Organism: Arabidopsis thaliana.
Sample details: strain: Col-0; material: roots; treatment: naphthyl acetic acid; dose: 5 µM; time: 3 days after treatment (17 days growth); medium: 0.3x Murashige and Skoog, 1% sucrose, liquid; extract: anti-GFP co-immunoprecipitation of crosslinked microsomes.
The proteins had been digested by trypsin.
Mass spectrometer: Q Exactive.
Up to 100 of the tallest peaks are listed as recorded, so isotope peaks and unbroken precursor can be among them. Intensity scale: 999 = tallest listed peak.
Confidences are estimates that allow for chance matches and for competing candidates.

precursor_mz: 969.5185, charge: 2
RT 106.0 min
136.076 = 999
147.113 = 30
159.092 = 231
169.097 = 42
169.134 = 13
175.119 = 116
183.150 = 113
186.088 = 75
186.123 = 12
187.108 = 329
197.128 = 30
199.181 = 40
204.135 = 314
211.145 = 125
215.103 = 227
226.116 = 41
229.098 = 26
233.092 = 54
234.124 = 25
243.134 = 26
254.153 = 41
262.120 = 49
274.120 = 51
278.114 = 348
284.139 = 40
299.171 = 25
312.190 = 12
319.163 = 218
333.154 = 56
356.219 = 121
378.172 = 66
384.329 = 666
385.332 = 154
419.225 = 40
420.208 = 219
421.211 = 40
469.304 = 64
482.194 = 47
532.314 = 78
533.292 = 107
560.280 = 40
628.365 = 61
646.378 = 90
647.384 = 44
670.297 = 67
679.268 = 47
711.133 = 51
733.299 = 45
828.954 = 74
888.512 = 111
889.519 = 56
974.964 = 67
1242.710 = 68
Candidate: DVYNFGQLILEILTN[Deamidated]GK
Conf.: 98%
Mods: deamidation on N15; Monoisotopic mass: 1937.0146 Da; Mass error: +4.0 ppm; Matched intensity: 62%; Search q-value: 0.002; Stretches of unproven order: D1-V2, N4-G6, Q7-I9, L10-E11
Peak labels: y1 at 147.113, y2 at 204.135, y3 at 319.163, y4 at 420.208, y5 at 533.292, y6 at 646.378, y8 at 888.512, y11 at 1242.710, b2 at 215.103, b3 at 378.172, y2-H2O at 186.123, y6-H2O at 628.365, b6-NH3 at 679.268, a2 at 187.108, internal GQ at 186.088, internal NF-CO at 234.124, internal LE at 243.134, internal NF at 262.120, internal YN at 278.114, internal GQL at 299.171, internal FGQ at 333.154, internal ILE at 356.219, internal LILE at 469.304, Imm-Y at 136.076, y4 isotope at 421.211, y6 isotope at 647.384, y8 isotope at 889.519